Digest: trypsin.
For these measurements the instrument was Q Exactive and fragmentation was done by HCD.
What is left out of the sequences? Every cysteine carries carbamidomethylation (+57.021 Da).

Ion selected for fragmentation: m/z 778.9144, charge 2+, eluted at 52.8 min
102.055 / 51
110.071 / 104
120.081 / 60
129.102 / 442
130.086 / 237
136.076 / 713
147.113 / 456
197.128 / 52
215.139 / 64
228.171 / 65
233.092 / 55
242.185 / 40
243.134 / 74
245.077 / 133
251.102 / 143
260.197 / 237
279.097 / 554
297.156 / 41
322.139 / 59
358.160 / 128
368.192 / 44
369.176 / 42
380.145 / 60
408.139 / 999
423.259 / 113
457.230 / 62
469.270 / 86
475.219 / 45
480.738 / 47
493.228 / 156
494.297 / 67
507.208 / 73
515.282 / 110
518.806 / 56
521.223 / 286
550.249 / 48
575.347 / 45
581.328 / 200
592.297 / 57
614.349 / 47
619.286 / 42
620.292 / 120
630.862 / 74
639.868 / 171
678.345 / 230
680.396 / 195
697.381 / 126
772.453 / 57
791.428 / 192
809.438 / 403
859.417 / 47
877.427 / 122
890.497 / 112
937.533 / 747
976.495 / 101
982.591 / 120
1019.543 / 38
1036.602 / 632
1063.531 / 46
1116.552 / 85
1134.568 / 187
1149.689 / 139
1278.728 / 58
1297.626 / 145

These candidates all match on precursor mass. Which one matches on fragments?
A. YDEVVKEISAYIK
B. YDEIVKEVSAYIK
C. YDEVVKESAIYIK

Choose B, YDEIVKEVSAYIK. b and y ion matches: 17 for A, 25 for B and 13 for C.

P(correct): 99%
Assigned peaks: 147.113 -> y1, 260.197 -> y2, 423.259 -> y3, 494.297 -> y4, 581.328 -> y5, 680.396 -> y6, 809.438 -> y7, 937.533 -> y8, 469.270 -> y8++, 1036.602 -> y9, 518.806 -> y9++, 1149.689 -> y10, 575.347 -> y10++, 1278.728 -> y11, 639.868 -> y11++, 697.381 -> y12++, 279.097 -> b2, 408.139 -> b3, 521.223 -> b4, 620.292 -> b5, 877.427 -> b7, 976.495 -> b8, 1063.531 -> b9, 1134.568 -> b10, 1297.626 -> b11, 129.102 -> y1-H2O, 130.086 -> y1-NH3, 242.185 -> y2-H2O, 791.428 -> y7-H2O, 630.862 -> y11-H2O++, 859.417 -> b7-H2O, 1116.552 -> b10-H2O, 251.102 -> a2, 380.145 -> a3, 493.228 -> a4, 592.297 -> a5, 215.139 -> internal EI-CO, 228.171 -> internal VK, 243.134 -> internal EI, 245.077 -> internal DE, 322.139 -> internal SAY, 358.160 -> internal DEI, 457.230 -> internal DEIV, 102.055 -> immonium E, 136.076 -> immonium Y